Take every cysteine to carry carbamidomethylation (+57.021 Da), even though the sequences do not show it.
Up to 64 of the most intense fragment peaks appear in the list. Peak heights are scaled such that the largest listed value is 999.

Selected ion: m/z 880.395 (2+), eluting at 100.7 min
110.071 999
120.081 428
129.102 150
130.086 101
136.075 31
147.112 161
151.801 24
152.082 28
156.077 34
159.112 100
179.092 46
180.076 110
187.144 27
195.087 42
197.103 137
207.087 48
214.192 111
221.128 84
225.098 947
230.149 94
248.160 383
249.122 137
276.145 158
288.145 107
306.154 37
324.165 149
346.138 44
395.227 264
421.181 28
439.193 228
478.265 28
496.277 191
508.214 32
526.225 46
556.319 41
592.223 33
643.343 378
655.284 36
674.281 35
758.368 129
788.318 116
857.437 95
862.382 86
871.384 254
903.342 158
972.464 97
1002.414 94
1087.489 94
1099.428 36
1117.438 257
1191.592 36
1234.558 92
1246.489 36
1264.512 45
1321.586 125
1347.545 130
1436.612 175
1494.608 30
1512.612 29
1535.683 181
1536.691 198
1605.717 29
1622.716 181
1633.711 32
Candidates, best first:
#1 HSVDSFDDVDFTFTK - confident, 99%
Calculated monoisotopic mass: 1758.7737 Da; Intensity explained: 87%; Backbone bonds with an ion: 14 of 14
What each peak is:
| m/z | ion |
|---|---|
| 110.07 | H immonium |
| 225.10 | b(2) |
| 120.08 | F immonium |
| 248.16 | y(2) |
| 643.34 | y(5) |
| 395.23 | y(3) |
| 1117.44 | b(10) |
| 871.38 | parent-H2O^2 |
| 439.19 | b(4) |
| 1536.69 | y(13) iso1 |
| 496.28 | y(4) |
| 1622.72 | y(14) |
| 1535.68 | y(13) |
| 1436.61 | y(12) |
| 147.11 | y(1) |
| 903.34 | b(8) |
| 129.10 | y(1)-H2O |
| 324.17 | b(3) |
| 249.12 | internal-FT |
| 197.10 | a(2) |
| 1347.55 | b(12)-H2O |
| 758.37 | y(6) |
| 1321.59 | y(11) |
| 788.32 | b(7) |
| 130.09 | y(1)-NH3 |
| 972.46 | y(8) |
| 857.44 | y(7) |
| 230.15 | y(2)-H2O |
| 1002.41 | b(9) |
| 1087.49 | y(9) |
| 1234.56 | y(10) |
| 221.13 | internal-FT-CO |
| 207.09 | b(2)-H2O |
| 526.23 | b(5) |
| 1264.51 | b(11) |
| 306.15 | b(3)-H2O |
| 655.28 | b(6)-H2O |
| 1246.49 | b(11)-H2O |
| 1099.43 | b(10)-H2O |
| 674.28 | b(12)-H2O^2 |
| 508.21 | b(5)-H2O |
| 1494.61 | b(13)-H2O |
| 1512.61 | b(13) |
| 478.27 | y(4)-H2O |
| 421.18 | b(4)-H2O |

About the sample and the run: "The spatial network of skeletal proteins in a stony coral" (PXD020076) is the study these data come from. Species of origin: Stylophora pistillata. Bleached skeletal powder cross-linked with BS3 (5 or 10 mM), decalcified in 0.5 M EDTA into soluble and insoluble fractions, SDS-PAGE stacked, in-gel trypsin digestion; C18 reversed-phase LC-MS/MS on Q Exactive HF, cross-link search. Enzyme: trypsin. These spectra were measured on Q Exactive HF.